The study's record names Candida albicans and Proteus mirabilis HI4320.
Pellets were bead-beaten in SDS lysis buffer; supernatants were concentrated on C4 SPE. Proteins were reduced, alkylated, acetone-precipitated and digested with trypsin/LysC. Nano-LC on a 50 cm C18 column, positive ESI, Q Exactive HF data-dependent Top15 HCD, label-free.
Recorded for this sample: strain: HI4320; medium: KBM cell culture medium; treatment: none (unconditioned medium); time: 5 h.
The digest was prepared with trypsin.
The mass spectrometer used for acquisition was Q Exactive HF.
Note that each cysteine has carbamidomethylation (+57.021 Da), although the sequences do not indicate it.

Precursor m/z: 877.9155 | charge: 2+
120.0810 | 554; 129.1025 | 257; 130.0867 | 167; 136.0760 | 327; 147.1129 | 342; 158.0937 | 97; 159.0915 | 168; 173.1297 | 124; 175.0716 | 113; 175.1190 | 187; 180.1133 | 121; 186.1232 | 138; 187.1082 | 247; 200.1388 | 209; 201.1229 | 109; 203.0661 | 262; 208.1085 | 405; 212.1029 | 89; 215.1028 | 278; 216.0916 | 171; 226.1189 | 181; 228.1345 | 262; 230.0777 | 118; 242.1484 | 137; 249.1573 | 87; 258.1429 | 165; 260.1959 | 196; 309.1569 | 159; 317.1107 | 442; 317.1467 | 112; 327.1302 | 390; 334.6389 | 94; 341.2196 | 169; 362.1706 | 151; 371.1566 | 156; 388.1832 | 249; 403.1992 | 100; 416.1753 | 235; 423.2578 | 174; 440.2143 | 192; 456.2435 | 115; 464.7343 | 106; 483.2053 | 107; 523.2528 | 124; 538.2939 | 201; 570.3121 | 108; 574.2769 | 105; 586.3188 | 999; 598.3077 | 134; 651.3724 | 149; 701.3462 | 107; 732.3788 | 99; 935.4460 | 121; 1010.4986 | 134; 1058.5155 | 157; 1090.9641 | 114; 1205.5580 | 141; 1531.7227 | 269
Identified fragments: 147.11 -> y1 +K; 260.20 -> y2 +L; 586.32 -> y5 +PND; 701.35 -> y6 +D; 935.45 -> y8 +SF; 203.07 -> b2 +SD; 317.11 -> b3 +N; 416.18 -> b4 +V; 129.10 -> y1-H2O; 130.09 -> y1-NH3; 523.25 -> y9-H2O^2+; 175.07 -> a2; 388.18 -> a4; 327.13 -> internal DPN; 440.21 -> internal PNDL; 120.08 -> F immonium; 136.08 -> Y immonium
Best hit: SDNVYLQSFDPNDLK
Assignment confidence: very strong, 99%
PTMs: none; Molecular formula: C77H115N19O28; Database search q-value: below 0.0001; From protein: glycerophosphodiester phosphodiesterase (glpQ, B4EWY9); Protein positions: 201-215; Species: Proteus mirabilis